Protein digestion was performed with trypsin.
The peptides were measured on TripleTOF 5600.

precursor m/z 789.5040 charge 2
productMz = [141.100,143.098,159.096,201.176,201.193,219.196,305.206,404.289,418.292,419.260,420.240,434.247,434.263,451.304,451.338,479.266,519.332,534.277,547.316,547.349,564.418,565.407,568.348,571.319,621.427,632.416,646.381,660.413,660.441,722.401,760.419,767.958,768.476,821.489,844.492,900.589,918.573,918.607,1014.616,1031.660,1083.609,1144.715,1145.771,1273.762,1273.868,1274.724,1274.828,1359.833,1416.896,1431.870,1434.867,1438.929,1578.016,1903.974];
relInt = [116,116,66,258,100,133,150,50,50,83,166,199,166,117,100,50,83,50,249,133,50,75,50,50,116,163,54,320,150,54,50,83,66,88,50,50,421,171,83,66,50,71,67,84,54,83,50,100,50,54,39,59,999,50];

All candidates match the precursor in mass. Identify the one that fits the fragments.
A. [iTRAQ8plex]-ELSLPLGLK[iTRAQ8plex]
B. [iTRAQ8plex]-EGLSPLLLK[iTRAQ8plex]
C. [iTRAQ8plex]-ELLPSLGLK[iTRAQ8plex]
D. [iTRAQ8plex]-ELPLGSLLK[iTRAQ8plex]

Candidate C. Count of matched b and y ions: 9 for A, 5 for B, 11 for C and 7 for D.

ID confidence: 0.99
Fragment matches: 451.304 -> y1 | 564.418 -> y2 | 621.427 -> y3 | 918.607 -> y6 | 1031.660 -> y7 | 1144.715 -> y8 | 434.263 -> b1 | 547.349 -> b2 | 660.413 -> b3 | 844.492 -> b5 | 1014.616 -> b7 | 900.589 -> y6-H2O | 519.332 -> a2 | 632.416 -> a3 | 1578.016 -> prec